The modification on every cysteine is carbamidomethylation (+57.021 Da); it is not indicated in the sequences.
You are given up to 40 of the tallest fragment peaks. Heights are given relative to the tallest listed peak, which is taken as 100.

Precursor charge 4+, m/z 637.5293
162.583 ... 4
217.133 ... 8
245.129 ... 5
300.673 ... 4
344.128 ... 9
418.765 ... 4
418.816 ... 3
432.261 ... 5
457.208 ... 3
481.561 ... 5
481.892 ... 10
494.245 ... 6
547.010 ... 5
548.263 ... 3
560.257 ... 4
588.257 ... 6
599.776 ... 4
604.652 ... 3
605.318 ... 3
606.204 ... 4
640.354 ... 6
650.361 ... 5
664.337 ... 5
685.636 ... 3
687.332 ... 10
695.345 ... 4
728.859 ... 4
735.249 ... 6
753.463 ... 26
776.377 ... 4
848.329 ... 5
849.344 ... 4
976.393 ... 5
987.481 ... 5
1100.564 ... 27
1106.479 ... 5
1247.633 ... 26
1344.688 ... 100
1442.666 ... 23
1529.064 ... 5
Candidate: IPMDMMEQEPFLGDKAS(+79.97)DREK
How sure: very high, 99%
Chemical formula: C104H168N27O39PS3; Precursor error: -0.5 ppm; Matched intensity: 71%; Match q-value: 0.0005; Protein: Anion exchange protein (slc4a4a, A0A6P6K565); Measured neutral mass: 2546.088 Da; Residues whose order the peaks leave open: I1-D4, M6-E7, P10-F11, L12-D18, R19-K21
Fragment matches: 217.133 (internal-PF-CO); 245.129 (internal-PF); 344.128 (internal-PMD); 432.261 (y3); 457.208 (b4); 481.561 (y12^3); 494.245 (y9-H3PO4^2); 560.257 (a5); 588.257 (b5); 599.776 (y10^2); 606.204 (internal-PMDMM); 687.332 (y6-H3PO4); 735.249 (internal-PMDMME); 848.329 (b7); 976.393 (b8); 987.481 (y9-H3PO4); 1100.564 (y10-H3PO4); 1247.633 (y11-H3PO4); 1344.688 (y12-H3PO4); 1442.666 (y12)

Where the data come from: The biological material was derived from Carassius carassius. Recorded for this sample: material: brain; extract: phosphopeptides (TiO2 enrichment). Peptides were produced with trypsin as the protease. Mass spectrometer used: Q Exactive.